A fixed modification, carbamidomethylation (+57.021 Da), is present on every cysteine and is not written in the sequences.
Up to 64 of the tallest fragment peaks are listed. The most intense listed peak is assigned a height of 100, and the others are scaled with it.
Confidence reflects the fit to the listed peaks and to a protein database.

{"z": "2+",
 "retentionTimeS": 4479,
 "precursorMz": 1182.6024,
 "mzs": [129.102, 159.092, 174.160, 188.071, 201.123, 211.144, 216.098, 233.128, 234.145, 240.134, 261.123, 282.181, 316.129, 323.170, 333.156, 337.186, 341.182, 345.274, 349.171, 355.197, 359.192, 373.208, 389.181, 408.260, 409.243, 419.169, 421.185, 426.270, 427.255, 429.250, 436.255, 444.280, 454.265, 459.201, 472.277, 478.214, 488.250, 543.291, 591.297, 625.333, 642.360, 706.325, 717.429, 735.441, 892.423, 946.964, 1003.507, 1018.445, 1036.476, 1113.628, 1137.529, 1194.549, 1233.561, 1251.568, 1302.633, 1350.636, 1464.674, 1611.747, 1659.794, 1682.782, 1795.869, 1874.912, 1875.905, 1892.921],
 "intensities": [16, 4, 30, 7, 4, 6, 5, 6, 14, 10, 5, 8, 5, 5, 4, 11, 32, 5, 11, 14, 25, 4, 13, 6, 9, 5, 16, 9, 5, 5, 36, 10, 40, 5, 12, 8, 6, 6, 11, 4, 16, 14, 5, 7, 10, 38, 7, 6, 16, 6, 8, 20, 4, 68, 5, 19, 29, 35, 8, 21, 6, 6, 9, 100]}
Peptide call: GTVTLPLAFNVGGTGSSVDLEDSK (about even); alternatively GTVTLPIAFNVGGTGSSVDLEDSK (about even)
Marked peaks, assuming the first: y19 1892.921, y13 1251.568, b5-H2O 454.265, y19++ 946.964, y16 1611.747, b4-H2O 341.182, y15 1464.674, b4 359.192, y17 1682.782, y12 1194.549, y14 1350.636, int. PLAFNV 642.360, y10 1036.476, y1-H2O 129.102, y6 706.325, y2 234.145, b5 472.277, y5 591.297, y3 349.171, b3-H2O 240.134, y8 892.423, a5 444.280, y19-NH3 1875.905, int. PLA 282.181, y4 478.214, y11 1137.529, y20++ 1003.507, b8-H2O 735.441, y19-H2O 1874.912, int. LP 211.144, y18 1795.869, b11 1113.628, int. PLAFN 543.291, int. PLAF 429.250, int. GGT 216.098, int. TV 201.123, y13-H2O 1233.561, int. AFN 333.156

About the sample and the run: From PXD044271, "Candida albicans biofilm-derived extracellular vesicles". Biological source: Candida albicans. Recorded for this sample: strain: SC5314; material: biofilm-derived extracellular vesicles; medium: RPMI 1640 with HEPES; time: 48 h biofilm growth. The protein sample was treated with trypsin for digestion. Data acquired on Q Exactive HF.